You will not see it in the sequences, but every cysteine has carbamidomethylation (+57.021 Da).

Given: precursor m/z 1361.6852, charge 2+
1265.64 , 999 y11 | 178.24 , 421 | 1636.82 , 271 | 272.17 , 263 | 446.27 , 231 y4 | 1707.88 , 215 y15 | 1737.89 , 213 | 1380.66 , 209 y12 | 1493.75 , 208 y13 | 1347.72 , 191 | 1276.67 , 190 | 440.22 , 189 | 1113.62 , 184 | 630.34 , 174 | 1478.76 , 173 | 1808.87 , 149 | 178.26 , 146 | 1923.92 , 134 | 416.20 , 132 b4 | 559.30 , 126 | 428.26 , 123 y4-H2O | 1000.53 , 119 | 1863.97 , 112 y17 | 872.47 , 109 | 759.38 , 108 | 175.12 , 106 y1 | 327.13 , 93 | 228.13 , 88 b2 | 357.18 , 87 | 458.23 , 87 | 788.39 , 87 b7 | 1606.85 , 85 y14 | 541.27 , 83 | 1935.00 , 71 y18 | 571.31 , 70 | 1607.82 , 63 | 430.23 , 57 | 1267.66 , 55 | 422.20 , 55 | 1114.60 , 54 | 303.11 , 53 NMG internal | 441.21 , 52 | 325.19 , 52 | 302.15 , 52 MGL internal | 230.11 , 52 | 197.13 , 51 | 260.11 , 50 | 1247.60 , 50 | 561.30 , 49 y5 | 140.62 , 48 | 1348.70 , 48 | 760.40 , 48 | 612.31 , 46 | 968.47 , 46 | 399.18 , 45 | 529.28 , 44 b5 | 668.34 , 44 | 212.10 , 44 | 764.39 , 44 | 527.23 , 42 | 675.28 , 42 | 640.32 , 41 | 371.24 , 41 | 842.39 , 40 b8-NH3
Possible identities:
  INMGLMQAGVTIIDPETTYIDATVR: fairly high
Formula: C118H196N30O39S2
Calculated mass: 2721.3717 Da
Mass error: -5.8 ppm
Matched intensity: 38%
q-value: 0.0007
Precursor neutral mass: 2721.356 Da

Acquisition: The specimen is from Moorella thermoacetica ATCC 39073. Sample conditions: strain: ATCC 39073. Cleavage enzyme: trypsin. Acquisition: HCD on Orbitrap Fusion Lumos.